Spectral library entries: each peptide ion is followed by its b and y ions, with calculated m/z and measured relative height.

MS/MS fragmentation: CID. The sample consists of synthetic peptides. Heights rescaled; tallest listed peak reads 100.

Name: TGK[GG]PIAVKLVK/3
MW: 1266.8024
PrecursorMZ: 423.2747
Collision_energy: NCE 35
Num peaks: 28
147.11 7 y1
159.08 5 b2
244.18 2 y4++
246.18 3 y2
249.64 1 b4++
293.72 11 y5++
306.18 3 b5++
329.24 14 y6++
341.70 7 b6++
359.27 10 y3
385.78 100 y7++
391.23 3 b7++
401.21 29 b3
434.30 33 y8++
455.28 2 b8++
487.36 16 y4
498.27 4 b4
511.82 16 b9++
555.37 38 y9++
561.36 14 b10++
583.88 21 y10++
586.43 18 y5
611.35 6 b5
657.47 27 y6
682.39 9 b6
770.55 2 y7
781.46 6 b7
867.60 9 y8

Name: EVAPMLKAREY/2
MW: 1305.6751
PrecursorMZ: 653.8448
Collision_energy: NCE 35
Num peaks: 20
229.12 5 b2
300.16 3 b3
385.22 2 b7++
455.74 4 y7++
467.22 5 y3
498.79 3 b9++
504.27 100 y8++
528.25 1 b5
538.26 18 y4
539.79 61 y9++
563.31 18 b10++
589.32 7 y10++
641.33 3 b6
666.36 17 y5
779.44 14 y6
840.46 1 b8
910.48 4 y7
996.57 1 b9
1007.53 29 y8
1078.57 7 y9

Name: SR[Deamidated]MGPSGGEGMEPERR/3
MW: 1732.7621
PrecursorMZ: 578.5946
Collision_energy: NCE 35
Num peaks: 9
245.12 7 b2
331.22 1 y2
376.16 7 b3
433.19 1 b4
557.32 3 y4
559.26 3 y10++
651.30 29 y12++
679.81 58 y13++
745.33 100 y14++

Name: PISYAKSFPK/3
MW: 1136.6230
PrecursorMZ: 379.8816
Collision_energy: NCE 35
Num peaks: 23
147.11 6 y1
211.14 12 b2
239.64 1 y4++
244.17 14 y2
298.18 4 b3
303.68 4 y5++
330.69 3 b6++
339.20 3 y6++
374.21 26 b7++
391.23 5 y3
420.73 9 y7++
447.74 11 b8++
461.24 7 b4
464.25 100 y8++
478.27 32 y4
496.27 5 b9++
520.79 48 y9++
532.28 8 b5
606.36 5 y5
660.37 3 b6
677.40 8 y6
840.46 1 y7
894.47 3 b8

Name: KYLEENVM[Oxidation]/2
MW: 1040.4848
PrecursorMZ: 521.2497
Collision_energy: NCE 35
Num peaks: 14
166.05 33 y1
265.12 17 y2
292.17 6 b2
379.16 17 y3
389.19 2 b6++
405.25 29 b3
438.73 6 b7++
508.21 23 y4
534.29 27 b4
637.25 23 y5
663.33 20 b5
750.33 8 y6
777.38 22 b6
876.45 100 b7

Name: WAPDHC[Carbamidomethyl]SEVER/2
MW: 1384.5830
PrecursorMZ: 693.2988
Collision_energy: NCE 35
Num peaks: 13
258.12 2 b2
403.23 2 y3
458.70 11 y7++
516.21 2 y8++
564.74 100 y9++
600.26 7 y10++
607.26 2 b5
619.30 4 y5
779.34 5 y6
916.39 6 y7
1031.42 1 y8
1128.47 10 y9
1211.48 1 b10

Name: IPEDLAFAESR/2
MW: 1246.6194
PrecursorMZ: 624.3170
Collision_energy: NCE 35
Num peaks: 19
211.14 2 b2
262.15 11 y2
340.19 3 b3
391.19 4 y3
455.21 10 b4
462.23 12 y4
519.25 2 y9++
567.77 100 y10++
568.30 61 b5
609.30 21 y5
639.33 3 b6
680.34 25 y6
786.40 3 b7
793.42 10 y7
857.44 2 b8
908.45 12 y8
986.48 6 b9
1037.49 16 y9
1134.54 8 y10

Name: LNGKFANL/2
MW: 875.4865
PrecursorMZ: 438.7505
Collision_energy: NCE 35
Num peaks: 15
132.10 10 y1
228.13 37 b2
246.14 10 y2
285.16 4 b3
317.18 2 y3
373.20 20 b7++
382.21 6 y7++
413.25 4 b4
464.25 6 y4
560.32 4 b5
592.35 6 y5
631.36 12 b6
649.37 100 y6
745.40 31 b7
763.41 24 y7

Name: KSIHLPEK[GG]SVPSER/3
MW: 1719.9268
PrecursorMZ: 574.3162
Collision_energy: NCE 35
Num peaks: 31
175.12 2 y1
244.63 6 y4++
294.16 1 y5++
304.16 2 y2
329.22 2 b3
337.68 6 y6++
338.71 2 b6++
391.19 3 y3
403.23 2 b7++
458.75 17 y7++
466.28 11 b4
488.25 100 y4
523.27 4 y8++
524.30 17 b8++
567.82 3 b9++
579.36 15 b5
587.31 12 y5
617.35 47 b10++
628.34 15 y10++
665.88 4 b11++
674.35 75 y6
676.41 4 b6
696.87 11 y11++
709.39 13 b12++
753.41 7 y12++
773.91 4 b13++
796.92 19 y13++
805.46 5 b7
916.48 6 y7
1047.59 1 b8
1142.58 3 y9

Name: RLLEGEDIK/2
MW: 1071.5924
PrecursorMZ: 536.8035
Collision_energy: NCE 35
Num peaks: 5
260.20 46 y2
375.22 9 y3
698.38 15 b6
813.41 100 b7
926.49 14 b8